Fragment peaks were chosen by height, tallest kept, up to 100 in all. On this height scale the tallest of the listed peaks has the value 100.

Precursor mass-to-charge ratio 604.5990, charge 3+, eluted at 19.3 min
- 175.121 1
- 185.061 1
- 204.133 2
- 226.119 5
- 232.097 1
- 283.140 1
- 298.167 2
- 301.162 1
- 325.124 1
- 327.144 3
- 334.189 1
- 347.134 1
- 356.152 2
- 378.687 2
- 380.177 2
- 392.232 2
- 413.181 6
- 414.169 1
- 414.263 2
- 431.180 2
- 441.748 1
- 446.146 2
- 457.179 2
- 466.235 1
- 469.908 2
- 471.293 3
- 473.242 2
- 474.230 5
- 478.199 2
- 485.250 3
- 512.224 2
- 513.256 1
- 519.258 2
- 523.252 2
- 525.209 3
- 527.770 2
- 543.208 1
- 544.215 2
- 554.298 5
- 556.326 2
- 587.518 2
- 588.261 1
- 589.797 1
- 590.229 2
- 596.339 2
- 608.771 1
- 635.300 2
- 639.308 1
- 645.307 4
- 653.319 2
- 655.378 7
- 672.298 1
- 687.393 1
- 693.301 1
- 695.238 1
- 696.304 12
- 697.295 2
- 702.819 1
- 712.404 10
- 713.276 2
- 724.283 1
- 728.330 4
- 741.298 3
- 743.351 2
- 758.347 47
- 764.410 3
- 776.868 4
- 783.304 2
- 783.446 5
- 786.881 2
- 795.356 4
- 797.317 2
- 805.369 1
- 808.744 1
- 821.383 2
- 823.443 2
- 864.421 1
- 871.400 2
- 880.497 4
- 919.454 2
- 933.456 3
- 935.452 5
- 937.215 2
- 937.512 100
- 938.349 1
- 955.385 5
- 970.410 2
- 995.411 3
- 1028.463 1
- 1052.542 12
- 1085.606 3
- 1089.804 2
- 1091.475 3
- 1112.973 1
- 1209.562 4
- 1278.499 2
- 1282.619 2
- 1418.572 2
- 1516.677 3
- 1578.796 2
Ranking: {"DGSPGEP[Oxidation]GANGVP[Oxidation]GNP[Oxidation]GER": "more likely than not, 70%"}
Measured neutral mass: 1810.775 Da
Fragment annotation: y1 175.121; y4 474.230; y6 645.307; y7 758.347; y10 1028.463; y13++ 635.300; y15++ 728.330; y16++ 776.868; b5 414.169; b6 543.208; b8 713.276; b11 955.385; b11-NH3 938.349; a3 232.097; P[Oxidation]GANG internal 413.181

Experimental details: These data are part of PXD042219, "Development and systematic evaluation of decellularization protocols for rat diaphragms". The origin of the sample is Rattus norvegicus. Proteins were digested with trypsin. The instrument used was impact II.